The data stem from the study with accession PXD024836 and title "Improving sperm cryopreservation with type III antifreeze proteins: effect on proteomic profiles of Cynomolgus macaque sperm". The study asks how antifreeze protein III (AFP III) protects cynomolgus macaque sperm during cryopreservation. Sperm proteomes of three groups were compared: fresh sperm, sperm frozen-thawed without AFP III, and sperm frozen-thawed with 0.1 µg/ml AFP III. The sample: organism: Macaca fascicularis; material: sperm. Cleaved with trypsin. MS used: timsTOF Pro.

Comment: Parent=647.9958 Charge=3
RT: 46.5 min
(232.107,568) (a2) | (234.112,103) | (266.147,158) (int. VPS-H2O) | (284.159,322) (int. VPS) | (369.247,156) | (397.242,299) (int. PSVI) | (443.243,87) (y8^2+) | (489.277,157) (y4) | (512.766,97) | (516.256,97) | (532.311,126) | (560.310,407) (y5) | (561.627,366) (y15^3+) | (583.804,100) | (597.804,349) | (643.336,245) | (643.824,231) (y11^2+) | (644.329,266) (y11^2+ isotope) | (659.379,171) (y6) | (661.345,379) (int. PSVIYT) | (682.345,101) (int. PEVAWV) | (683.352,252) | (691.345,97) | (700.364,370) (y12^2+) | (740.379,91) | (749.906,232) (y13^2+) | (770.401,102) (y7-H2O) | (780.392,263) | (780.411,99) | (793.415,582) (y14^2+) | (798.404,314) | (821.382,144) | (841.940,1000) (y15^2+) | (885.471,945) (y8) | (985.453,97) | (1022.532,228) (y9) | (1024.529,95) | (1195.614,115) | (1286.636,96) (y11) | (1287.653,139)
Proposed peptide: C(cam)VPSVIYTHPEVAWVGK, probability 99%
Mods: carbamidomethylation on C1
Formula: C90H136N22O24S
Calculated monoisotopic mass: 1940.9819 Da
Error: -8.4 ppm
Explained intensity: 70%
Bonds covered: 10 of 16
Residues the ladder does not order: C1-V2, Y7-T8, P10-E11, W14-K17